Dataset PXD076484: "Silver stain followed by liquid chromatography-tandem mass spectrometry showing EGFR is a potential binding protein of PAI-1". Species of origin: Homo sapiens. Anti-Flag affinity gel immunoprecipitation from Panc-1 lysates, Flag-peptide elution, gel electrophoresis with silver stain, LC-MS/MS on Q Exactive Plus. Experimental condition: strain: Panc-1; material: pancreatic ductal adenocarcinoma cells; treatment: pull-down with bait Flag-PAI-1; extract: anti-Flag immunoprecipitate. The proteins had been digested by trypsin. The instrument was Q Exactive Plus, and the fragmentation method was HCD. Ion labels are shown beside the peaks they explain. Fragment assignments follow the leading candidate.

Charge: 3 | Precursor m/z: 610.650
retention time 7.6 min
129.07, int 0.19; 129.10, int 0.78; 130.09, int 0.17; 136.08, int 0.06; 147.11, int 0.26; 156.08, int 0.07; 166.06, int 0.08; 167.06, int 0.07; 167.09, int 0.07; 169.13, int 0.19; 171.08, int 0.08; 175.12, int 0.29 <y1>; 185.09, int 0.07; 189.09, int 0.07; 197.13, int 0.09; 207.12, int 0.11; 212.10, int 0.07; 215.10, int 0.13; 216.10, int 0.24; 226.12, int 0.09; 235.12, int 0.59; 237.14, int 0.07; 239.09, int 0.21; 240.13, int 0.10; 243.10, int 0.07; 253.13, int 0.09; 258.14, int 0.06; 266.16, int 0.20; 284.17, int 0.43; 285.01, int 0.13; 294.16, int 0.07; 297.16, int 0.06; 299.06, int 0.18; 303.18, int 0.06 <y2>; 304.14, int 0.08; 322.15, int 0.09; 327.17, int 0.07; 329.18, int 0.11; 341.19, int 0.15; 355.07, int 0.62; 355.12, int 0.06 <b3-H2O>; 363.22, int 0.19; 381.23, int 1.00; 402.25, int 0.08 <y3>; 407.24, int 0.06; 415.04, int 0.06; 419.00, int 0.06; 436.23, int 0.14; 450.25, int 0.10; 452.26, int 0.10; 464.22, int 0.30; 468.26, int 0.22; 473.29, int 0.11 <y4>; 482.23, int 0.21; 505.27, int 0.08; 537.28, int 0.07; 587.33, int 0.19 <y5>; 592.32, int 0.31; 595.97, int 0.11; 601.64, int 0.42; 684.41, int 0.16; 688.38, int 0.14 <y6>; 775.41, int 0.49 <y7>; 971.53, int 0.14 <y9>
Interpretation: EQDTKKEPVSTNAVQR [probable]
Modified residues: none; Calculated monoisotopic mass: 1828.9279 Da; Explained intensity: 14%; Cleavages seen: 8 of 15; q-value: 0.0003; Source protein: Pseudouridylate synthase RPUSD4, mitochondrial (RPUSD4, Q96CM3); Position in protein: 56-71; Species: Homo sapiens; Measured neutral mass: 1828.928 Da